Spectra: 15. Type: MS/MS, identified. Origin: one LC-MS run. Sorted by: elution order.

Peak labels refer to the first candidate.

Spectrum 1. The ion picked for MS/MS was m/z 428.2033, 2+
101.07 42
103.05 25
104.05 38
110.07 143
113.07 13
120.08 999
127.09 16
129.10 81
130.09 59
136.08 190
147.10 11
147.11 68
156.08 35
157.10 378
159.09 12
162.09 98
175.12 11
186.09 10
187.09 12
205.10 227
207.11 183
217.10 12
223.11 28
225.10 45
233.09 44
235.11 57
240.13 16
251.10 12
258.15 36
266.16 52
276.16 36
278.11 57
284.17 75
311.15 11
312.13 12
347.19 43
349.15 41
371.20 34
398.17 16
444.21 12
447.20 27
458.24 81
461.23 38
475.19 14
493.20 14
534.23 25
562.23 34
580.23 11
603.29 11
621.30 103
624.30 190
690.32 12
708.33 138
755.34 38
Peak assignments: 110.07 -> imm(H), 120.08 -> imm(F), 129.10 -> y1-H2O, 130.09 -> y1-NH3, 136.08 -> imm(Y), 147.11 -> y1, 207.11 -> a2, 217.10 -> b2-H2O, 223.11 -> internal SY-CO, 225.10 -> internal SH, 235.11 -> b2, 251.10 -> internal SY, 266.16 -> y2-H2O, 284.17 -> y2, 311.15 -> y5++, 312.13 -> internal SSH, 371.20 -> y3, 398.17 -> b3, 458.24 -> y4, 475.19 -> internal YSSH, 603.29 -> y5-H2O, 621.30 -> y5, 690.32 -> y6-H2O, 708.33 -> y6
Proposed peptides:
1) FSYSSHK, 99%
Modifications: none | Monoisotopic mass: 854.3923 Da | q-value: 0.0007 | Measured neutral mass: 854.392 Da | Order not fixed by the main ion series: none

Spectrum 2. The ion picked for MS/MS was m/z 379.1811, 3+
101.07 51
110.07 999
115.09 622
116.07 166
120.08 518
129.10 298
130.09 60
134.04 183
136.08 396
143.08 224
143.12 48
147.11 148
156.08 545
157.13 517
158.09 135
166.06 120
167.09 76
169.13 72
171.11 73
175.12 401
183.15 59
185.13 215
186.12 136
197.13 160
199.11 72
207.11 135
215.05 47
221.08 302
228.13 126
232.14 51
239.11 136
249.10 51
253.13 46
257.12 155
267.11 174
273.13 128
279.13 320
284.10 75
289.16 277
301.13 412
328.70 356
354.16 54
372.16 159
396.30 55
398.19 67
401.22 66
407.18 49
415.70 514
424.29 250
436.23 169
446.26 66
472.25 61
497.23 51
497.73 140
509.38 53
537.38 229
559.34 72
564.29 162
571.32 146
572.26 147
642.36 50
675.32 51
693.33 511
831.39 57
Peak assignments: 101.07 -> imm(Q), 110.07 -> imm(H), 115.09 -> a2, 120.08 -> imm(F), 136.08 -> imm(Y), 143.08 -> b2, 158.09 -> y1-NH3, 175.12 -> y1, 232.14 -> y2, 239.11 -> internal HE-CO, 249.10 -> internal HE-H2O, 267.11 -> internal HE, 273.13 -> internal YH-CO, 289.16 -> y3, 301.13 -> internal YH, 407.18 -> y7-NH3++, 415.70 -> y7++, 436.23 -> y4, 497.23 -> y8++, 564.29 -> y5, 675.32 -> y6-H2O, 693.33 -> y6
Proposed peptides:
1) AAYHEQFGGR, 99%
Modifications: none | Monoisotopic mass: 1134.5207 Da | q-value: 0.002 | Measured neutral mass: 1134.521 Da | Order not fixed by the main ion series: none

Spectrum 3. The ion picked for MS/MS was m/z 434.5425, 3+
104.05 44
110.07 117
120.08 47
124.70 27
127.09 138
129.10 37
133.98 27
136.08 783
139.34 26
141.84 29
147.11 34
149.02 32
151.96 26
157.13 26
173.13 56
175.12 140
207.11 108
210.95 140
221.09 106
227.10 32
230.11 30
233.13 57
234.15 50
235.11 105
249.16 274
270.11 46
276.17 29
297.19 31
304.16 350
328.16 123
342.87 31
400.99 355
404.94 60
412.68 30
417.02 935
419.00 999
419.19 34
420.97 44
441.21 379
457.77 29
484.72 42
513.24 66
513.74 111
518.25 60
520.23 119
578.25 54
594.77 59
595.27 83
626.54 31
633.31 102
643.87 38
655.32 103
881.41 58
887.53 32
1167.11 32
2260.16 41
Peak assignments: 110.07 -> imm(H), 136.08 -> imm(Y), 175.12 -> y1, 249.16 -> a2, 304.16 -> y2, 328.16 -> y5++, 419.19 -> y3, 441.21 -> y7++, 484.72 -> y8++, 513.24 -> y9++, 578.25 -> internal PEHVD, 594.77 -> y10++, 595.27 -> y10++ isotope, 655.32 -> y5, 881.41 -> y7
Proposed peptides:
1) LYGSPEHVDER, 99%
Modifications: none | Monoisotopic mass: 1300.6048 Da | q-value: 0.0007 | Measured neutral mass: 1300.606 Da | Order not fixed by the main ion series: P5-E6, H7-V8

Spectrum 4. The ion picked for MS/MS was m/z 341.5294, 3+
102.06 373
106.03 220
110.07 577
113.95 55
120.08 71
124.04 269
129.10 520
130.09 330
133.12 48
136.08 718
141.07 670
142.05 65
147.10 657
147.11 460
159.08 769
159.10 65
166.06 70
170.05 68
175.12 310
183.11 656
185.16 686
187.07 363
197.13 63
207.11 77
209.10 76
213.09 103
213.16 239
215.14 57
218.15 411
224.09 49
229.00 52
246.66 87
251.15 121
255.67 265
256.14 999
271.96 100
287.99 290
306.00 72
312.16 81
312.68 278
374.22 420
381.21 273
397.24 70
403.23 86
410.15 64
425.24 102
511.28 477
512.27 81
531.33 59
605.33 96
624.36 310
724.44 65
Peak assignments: 102.06 -> imm(E), 110.07 -> imm(H), 159.08 -> a2, 175.12 -> y1, 187.07 -> b2, 256.14 -> y4++, 312.68 -> y5++, 374.22 -> y3, 381.21 -> b4-H2O, 511.28 -> y4, 624.36 -> y5
Proposed peptides:
1) GEIVIHAQR, 98%
Modifications: none | Monoisotopic mass: 1021.5669 Da | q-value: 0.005 | Measured neutral mass: 1021.566 Da | Order not fixed by the main ion series: G1-E2, I3-V4, A7-Q8

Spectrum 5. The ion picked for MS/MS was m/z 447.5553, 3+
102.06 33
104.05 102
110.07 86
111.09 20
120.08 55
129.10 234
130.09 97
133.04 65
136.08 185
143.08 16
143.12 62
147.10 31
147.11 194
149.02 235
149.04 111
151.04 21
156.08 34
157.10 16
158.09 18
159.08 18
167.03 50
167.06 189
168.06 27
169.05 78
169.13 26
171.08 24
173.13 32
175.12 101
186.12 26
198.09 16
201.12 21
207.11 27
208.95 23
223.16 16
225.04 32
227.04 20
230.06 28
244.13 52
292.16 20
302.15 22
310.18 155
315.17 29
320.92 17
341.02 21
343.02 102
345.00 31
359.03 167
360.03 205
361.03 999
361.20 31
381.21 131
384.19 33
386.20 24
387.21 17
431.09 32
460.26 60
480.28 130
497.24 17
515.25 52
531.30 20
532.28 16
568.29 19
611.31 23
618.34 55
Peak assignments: 102.06 -> imm(E), 104.05 -> imm(M), 129.10 -> y1-H2O, 130.09 -> y1-NH3, 136.08 -> imm(Y), 147.11 -> y1, 244.13 -> b2, 292.16 -> y2-H2O, 302.15 -> internal MVA, 310.18 -> y2, 315.17 -> b3, 381.21 -> y3, 386.20 -> b4, 480.28 -> y4, 497.24 -> b5-H2O, 515.25 -> b5
Proposed peptides:
1) KDAAENTMVAYK, 99%
Modifications: none | Monoisotopic mass: 1339.6442 Da | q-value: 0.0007 | Measured neutral mass: 1339.644 Da | Order not fixed by the main ion series: K1-D2, N6-M8

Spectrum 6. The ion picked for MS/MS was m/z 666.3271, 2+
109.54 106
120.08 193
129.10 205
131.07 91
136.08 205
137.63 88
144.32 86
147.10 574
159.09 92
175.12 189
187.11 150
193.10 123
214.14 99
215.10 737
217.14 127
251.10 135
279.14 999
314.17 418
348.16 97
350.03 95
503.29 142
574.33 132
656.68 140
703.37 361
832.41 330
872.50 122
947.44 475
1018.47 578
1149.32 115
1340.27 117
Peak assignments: 175.12 -> y1, 187.11 -> a2, 215.10 -> b2, 314.17 -> b3, 503.29 -> y5, 574.33 -> y6, 703.37 -> y7, 832.41 -> y8, 947.44 -> y9, 1018.47 -> y10
Proposed peptides:
1) VDVADEEAASAVR, 99%
Modifications: none | Monoisotopic mass: 1330.6365 Da | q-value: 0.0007 | Measured neutral mass: 1330.640 Da | Order not fixed by the main ion series: V1-D2, A9-V12

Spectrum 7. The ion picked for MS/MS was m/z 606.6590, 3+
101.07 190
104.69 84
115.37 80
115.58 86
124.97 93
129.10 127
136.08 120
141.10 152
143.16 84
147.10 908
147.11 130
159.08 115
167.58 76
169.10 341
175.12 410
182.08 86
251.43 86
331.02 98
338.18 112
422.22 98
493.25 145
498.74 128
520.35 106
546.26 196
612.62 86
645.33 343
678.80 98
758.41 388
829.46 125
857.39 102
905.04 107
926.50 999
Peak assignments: 101.07 -> imm(Q), 141.10 -> internal PA-CO, 159.08 -> internal SA, 169.10 -> internal PA, 175.12 -> y1, 338.18 -> b7-H2O++, 422.22 -> b4, 493.25 -> b5, 546.26 -> y4, 645.33 -> y5, 758.41 -> y6, 829.46 -> y7, 926.50 -> y8
Proposed peptides:
1) VHNAALSAQPALVQNER, 99%
Modifications: none | Monoisotopic mass: 1816.9544 Da | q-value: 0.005 | Measured neutral mass: 1816.955 Da | Order not fixed by the main ion series: V1-A4, L6-Q9, Q14-E16

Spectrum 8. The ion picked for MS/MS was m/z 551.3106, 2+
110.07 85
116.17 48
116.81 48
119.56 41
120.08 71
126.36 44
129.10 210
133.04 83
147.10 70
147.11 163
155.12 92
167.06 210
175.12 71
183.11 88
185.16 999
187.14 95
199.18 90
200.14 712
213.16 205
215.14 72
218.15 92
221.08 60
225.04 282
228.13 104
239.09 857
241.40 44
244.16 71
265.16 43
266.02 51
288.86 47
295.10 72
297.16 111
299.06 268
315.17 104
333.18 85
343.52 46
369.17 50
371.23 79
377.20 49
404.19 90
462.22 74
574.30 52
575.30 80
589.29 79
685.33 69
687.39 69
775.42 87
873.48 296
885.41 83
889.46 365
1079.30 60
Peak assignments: 129.10 -> y1-H2O, 147.11 -> y1, 185.16 -> a2, 200.14 -> y2-H2O, 213.16 -> b2, 218.15 -> y2, 315.17 -> y3-H2O, 333.18 -> y3, 462.22 -> y4, 575.30 -> y5, 775.42 -> y7, 889.46 -> y8
Proposed peptides:
1) LVNSLIEDAK, 99%
Modifications: none | Monoisotopic mass: 1100.6077 Da | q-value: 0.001 | Measured neutral mass: 1100.607 Da | Order not fixed by the main ion series: L1-V2, S4-L5

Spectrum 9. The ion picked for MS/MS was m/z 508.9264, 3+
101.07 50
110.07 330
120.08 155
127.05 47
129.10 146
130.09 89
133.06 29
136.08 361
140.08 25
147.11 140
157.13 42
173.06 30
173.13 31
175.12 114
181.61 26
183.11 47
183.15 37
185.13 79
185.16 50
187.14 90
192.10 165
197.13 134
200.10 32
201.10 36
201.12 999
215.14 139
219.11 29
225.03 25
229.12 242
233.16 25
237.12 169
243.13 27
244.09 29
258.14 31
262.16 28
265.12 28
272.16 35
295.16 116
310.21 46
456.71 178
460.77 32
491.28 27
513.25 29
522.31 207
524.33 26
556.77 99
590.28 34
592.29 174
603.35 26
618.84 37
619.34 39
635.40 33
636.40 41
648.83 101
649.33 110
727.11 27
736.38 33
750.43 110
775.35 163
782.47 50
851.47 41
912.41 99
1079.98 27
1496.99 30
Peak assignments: 101.07 -> imm(Q), 110.07 -> imm(H), 129.10 -> y1-H2O, 130.09 -> y1-NH3, 147.11 -> y1, 157.13 -> internal LA-CO, 185.13 -> internal LA, 201.12 -> a2, 229.12 -> b2, 258.14 -> y2-H2O, 272.16 -> internal LAS, 456.71 -> y8++, 513.25 -> y9++, 556.77 -> y10++, 590.28 -> y5, 592.29 -> y11++, 648.83 -> y12++, 649.33 -> y12++ isotope, 775.35 -> y7, 912.41 -> y8
Proposed peptides:
1) DLLASLHGQGEQEK, 99%
Modifications: none | Monoisotopic mass: 1523.7580 Da | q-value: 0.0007 | Measured neutral mass: 1523.757 Da | Order not fixed by the main ion series: D1-L2, G8-Q9, G10-E13

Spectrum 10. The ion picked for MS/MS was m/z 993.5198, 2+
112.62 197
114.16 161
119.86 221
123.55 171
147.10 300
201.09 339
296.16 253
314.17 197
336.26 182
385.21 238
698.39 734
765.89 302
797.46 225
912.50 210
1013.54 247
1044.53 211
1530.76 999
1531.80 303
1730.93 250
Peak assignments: 201.09 -> b2, 296.16 -> b3-H2O, 314.17 -> b3, 385.21 -> b4, 698.39 -> y6, 765.89 -> y14++, 797.46 -> y7, 912.50 -> y8, 1013.54 -> y9
Proposed peptides:
1) EALAAPGLSYTDVPNAQIR, 90%
Modifications: none | Monoisotopic mass: 1985.0218 Da | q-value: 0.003 | Measured neutral mass: 1985.025 Da | Order not fixed by the main ion series: E1-A2, P6-Y10, P14-R19

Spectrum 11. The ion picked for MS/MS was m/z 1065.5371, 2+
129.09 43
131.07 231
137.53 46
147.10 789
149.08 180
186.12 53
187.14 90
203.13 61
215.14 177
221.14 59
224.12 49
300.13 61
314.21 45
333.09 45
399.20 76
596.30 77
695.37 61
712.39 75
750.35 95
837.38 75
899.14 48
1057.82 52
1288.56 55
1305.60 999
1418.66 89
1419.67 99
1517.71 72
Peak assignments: 187.14 -> a2, 215.14 -> b2, 300.13 -> internal ANN, 314.21 -> b3, 399.20 -> internal VANN, 596.30 -> b6-NH3, 695.37 -> b7-NH3, 712.39 -> b7, 750.35 -> y6, 837.38 -> y7, 1288.56 -> y11-NH3, 1305.60 -> y11, 1418.66 -> y12, 1419.67 -> y12 isotope
Proposed peptides:
1) TLVANNVIPANWSPNSNYR, 90%
Modifications: none | Monoisotopic mass: 2129.0654 Da | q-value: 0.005 | Measured neutral mass: 2129.060 Da | Order not fixed by the main ion series: T1-L2, A4-V7, P9-W12, P14-R19

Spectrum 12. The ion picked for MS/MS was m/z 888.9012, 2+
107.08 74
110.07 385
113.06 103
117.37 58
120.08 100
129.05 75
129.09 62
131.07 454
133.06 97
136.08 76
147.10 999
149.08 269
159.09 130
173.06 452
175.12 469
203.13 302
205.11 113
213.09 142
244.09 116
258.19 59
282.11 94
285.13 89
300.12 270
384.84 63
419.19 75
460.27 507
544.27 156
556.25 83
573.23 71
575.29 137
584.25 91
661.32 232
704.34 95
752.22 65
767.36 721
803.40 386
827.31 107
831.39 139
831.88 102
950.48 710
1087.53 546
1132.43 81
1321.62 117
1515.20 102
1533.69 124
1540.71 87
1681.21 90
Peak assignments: 110.07 -> imm(H), 120.08 -> imm(F), 159.09 -> imm(W), 173.06 -> b2, 175.12 -> y1, 213.09 -> internal PD, 244.09 -> b3, 282.11 -> internal PDS-H2O, 285.13 -> internal FH, 300.12 -> internal PDS, 460.27 -> y3, 544.27 -> y8++, 575.29 -> y4, 584.25 -> internal PDSFH, 661.32 -> y10++, 704.34 -> y5, 767.36 -> y12++, 803.40 -> y6, 831.39 -> y14++, 950.48 -> y7, 1087.53 -> y8, 1321.62 -> y10, 1533.69 -> y12
Proposed peptides:
1) DGAPDSFHFVEDWVR, 99%
Modifications: none | Monoisotopic mass: 1775.7903 Da | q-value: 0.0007 | Measured neutral mass: 1775.788 Da | Order not fixed by the main ion series: P4-D5, S6-F7, W13-V14

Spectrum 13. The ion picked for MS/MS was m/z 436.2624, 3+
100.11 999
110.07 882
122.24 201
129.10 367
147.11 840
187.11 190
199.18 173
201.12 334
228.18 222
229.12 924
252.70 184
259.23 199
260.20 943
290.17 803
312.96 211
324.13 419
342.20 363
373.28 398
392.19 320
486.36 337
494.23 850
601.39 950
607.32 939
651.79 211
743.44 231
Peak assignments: 110.07 -> imm(H), 129.10 -> y1-H2O, 147.11 -> y1, 201.12 -> internal DL-CO, 229.12 -> internal DL, 260.20 -> y2, 324.13 -> b3, 342.20 -> internal DLL, 373.28 -> y3, 486.36 -> y4, 494.23 -> b5, 601.39 -> y5, 607.32 -> b6
Proposed peptides:
1) GEHLGIVDLLLK, 99%
Modifications: none | Monoisotopic mass: 1305.7656 Da | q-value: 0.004 | Measured neutral mass: 1305.765 Da | Order not fixed by the main ion series: G1-H3, L4-G5

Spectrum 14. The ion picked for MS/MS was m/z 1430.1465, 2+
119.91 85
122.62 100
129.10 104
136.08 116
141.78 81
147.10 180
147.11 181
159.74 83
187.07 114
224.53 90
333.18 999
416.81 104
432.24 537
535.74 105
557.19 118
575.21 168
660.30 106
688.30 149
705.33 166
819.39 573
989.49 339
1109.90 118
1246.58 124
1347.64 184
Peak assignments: 129.10 -> y1-H2O, 136.08 -> imm(Y), 147.11 -> y1, 187.07 -> internal GE, 333.18 -> y3, 432.24 -> y4, 575.21 -> b6-NH3, 688.30 -> b7-NH3, 705.33 -> b7, 819.39 -> y7, 989.49 -> y9, 1246.58 -> y12, 1347.64 -> y13
Proposed peptides:
1) AGYGENLFGGSGSEWTAADAVNSWVGEK, 90%
Modifications: none | Monoisotopic mass: 2858.2784 Da | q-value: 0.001 | Measured neutral mass: 2858.278 Da | Order not fixed by the main ion series: A1-L7, F8-W15, A17-D19, A20-V21, N22-W24, G26-E27

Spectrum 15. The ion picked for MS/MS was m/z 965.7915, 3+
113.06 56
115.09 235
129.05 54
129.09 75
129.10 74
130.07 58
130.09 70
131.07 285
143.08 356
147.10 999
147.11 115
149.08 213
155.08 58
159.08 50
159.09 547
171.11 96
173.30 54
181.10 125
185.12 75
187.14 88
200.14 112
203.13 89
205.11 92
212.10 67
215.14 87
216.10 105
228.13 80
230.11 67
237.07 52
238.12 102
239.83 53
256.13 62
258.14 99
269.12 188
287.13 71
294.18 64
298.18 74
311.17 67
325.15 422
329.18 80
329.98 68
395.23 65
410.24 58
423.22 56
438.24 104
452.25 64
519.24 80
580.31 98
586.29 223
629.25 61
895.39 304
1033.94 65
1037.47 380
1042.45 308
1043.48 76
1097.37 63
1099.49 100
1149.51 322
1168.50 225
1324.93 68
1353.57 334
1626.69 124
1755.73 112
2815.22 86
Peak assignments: 115.09 -> a2, 129.10 -> y1-H2O, 130.09 -> y1-NH3, 143.08 -> b2, 147.11 -> y1, 155.08 -> internal GP, 159.09 -> imm(W), 187.14 -> internal TL-CO, 200.14 -> internal NL-CO, 212.10 -> b3-H2O, 215.14 -> internal TL, 216.10 -> internal TN, 228.13 -> internal NL, 230.11 -> b3, 238.12 -> internal GPT-H2O, 256.13 -> internal GPT, 258.14 -> y2-H2O, 269.12 -> b4-H2O, 287.13 -> b4, 311.17 -> internal ITN-H2O, 329.18 -> internal ITN, 423.22 -> y3, 519.24 -> y9++, 580.31 -> b7-H2O, 586.29 -> y4, 895.39 -> y7, 1033.94 -> y18-NH3++, 1037.47 -> y9, 1042.45 -> y18++, 1149.51 -> y20++, 1168.50 -> y10, 1353.57 -> y12, 1626.69 -> y14, 1755.73 -> y15
Proposed peptides:
1) AASGPTLTITNLESWGQMAAGHDYFEK, 99%
Modifications: none | Monoisotopic mass: 2894.3545 Da | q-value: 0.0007 | Measured neutral mass: 2894.353 Da | Order not fixed by the main ion series: P5-L7, T8-I9, T10-L12, S14-W15, G16-Q17, G21-D23, F25-E26

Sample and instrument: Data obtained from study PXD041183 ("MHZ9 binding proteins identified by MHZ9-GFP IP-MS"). organism=Oryza sativa. Seedlings treated with ethylene, proteins extracted in NP-40 IP buffer, GFP-Trap bead immunoprecipitation, elution in SDS loading buffer; LC-MS/MS on a Q Exactive. Experimental condition: material: etiolated seedlings; treatment: ethylene; dose: 10 μL/L; time: 8 h ethylene, 2-day-old seedlings; extract: GFP-Trap immunoprecipitation. Protein cleavage by trypsin. These spectra were measured on Q Exactive.